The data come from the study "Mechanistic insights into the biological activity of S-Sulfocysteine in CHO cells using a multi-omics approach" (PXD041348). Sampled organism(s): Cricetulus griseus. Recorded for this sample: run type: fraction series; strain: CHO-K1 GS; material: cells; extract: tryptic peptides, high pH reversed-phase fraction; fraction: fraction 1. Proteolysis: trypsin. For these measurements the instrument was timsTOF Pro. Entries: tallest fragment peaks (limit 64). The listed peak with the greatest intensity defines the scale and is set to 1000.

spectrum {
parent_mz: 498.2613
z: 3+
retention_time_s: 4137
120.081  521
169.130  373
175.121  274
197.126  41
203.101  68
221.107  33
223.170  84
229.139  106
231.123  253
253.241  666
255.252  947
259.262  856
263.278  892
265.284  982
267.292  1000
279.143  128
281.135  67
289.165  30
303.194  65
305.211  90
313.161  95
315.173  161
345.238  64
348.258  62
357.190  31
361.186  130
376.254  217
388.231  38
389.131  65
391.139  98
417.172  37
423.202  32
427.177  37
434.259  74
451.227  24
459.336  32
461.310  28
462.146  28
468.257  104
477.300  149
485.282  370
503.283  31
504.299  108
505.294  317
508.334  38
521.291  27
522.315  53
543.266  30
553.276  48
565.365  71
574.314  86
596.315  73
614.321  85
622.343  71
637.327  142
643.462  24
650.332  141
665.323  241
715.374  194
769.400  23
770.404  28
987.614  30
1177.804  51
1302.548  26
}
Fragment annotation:
175.121 y1 +R
289.165 y2 +N
388.231 y3 +V
485.282 y4 +P
614.321 y5 +E
715.374 y6 +T
376.254 b1 +(+304.21)-A
505.294 b2 +E
665.323 b3 +C(+57.02)
468.257 y4-NH3
596.315 y5-H2O
348.258 a1
477.300 a2
637.327 a3
Best match: (+304.21)-AEC(+57.02)LTEPVNR (0.99)
Precursor error: -3.7 ppm
Matched intensity: 20%
Bonds covered: 9 of 9
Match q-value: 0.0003
Source protein: Glycerol-3-phosphate dehydrogenase (Gpd2, G3HT22)
Residues: 43-52
Protein's organism: Cricetulus griseus
Peptide ends: one end was not made by the enzyme
Residues whose order the peaks leave open: none